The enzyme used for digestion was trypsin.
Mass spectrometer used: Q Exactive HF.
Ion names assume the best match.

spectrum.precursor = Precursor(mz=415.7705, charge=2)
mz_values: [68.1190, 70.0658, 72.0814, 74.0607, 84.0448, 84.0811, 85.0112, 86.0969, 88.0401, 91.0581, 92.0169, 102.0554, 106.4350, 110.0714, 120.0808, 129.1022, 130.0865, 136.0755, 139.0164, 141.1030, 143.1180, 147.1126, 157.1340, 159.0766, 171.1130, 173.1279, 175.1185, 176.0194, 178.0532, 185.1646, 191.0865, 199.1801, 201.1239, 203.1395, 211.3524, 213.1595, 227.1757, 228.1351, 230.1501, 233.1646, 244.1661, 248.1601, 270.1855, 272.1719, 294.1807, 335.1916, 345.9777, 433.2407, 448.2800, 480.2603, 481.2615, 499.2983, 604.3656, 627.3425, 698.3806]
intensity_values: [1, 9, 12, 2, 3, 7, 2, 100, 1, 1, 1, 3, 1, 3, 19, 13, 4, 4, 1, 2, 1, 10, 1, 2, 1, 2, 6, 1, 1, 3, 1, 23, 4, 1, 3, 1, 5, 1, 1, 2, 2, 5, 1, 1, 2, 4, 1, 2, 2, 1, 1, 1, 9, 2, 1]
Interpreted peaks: 147.1126 is y1 +K; 248.1601 is y2 +T; 335.1916 is y3 +S; 448.2800 is y4 +L; 604.3656 is y6 +GV; 227.1757 is b2 +LL; 129.1022 is y1-H2O; 130.0865 is y1-NH3; 230.1501 is y2-H2O; 199.1801 is a2; 143.1180 is int LG-CO; 171.1130 is int LG; 173.1279 is int LS-CO; 185.1646 is int VL-CO; 201.1239 is int LS; 213.1595 is int VL; 72.0814 is imm V; 74.0607 is imm T; 84.0811 is imm K-NH3; 86.0969 is imm L/I
Sequence: LLGVLSTK (95%)
Error: -1.0 ppm
Matched intensity: 71%
Bonds covered: 5 of 7
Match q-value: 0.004